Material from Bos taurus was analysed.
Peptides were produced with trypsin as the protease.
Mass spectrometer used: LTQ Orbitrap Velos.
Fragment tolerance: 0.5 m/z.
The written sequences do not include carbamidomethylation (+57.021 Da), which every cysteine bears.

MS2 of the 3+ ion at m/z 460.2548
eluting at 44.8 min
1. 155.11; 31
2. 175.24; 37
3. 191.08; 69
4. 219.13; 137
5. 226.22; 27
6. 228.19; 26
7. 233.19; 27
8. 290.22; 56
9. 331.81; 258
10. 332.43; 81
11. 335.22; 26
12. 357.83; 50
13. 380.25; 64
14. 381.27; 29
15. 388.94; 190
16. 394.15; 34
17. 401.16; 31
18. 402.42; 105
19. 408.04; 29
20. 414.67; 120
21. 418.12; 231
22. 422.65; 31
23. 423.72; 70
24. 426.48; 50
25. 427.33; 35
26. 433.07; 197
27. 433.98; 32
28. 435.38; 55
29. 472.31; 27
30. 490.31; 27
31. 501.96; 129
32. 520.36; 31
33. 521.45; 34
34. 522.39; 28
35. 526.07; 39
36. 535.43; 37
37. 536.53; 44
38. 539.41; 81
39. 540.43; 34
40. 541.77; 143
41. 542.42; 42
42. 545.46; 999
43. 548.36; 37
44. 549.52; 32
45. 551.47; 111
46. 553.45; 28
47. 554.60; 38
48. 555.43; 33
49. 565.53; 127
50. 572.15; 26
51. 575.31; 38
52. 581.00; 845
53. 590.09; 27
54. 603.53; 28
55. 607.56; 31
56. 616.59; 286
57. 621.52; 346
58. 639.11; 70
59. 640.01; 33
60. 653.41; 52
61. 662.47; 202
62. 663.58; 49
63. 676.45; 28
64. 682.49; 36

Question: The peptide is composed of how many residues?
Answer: Number of residues: 12.

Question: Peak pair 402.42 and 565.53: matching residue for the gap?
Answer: The step is 163.11; tyrosine (Y) has residue mass 163.06 and matches it.

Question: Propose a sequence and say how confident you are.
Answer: M[+15.9949]AASLLNPYVKR (99%)

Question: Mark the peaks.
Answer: y1+ (175.24); b2+ (219.13); b3+ (290.22); y5++ (331.81); y6++ (388.94); y3+ (402.42); b5-H2O+ (472.31); b5+ (490.31); y8++ (501.96); y9++ (545.46); y4+ (565.53); y10++ (581.00); y11++ (616.59); y5+ (662.47); y5+ 13C (663.58)

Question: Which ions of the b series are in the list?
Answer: b2, b3 and b5.

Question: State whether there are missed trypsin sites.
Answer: No cut occurred after K11, so the count is 1.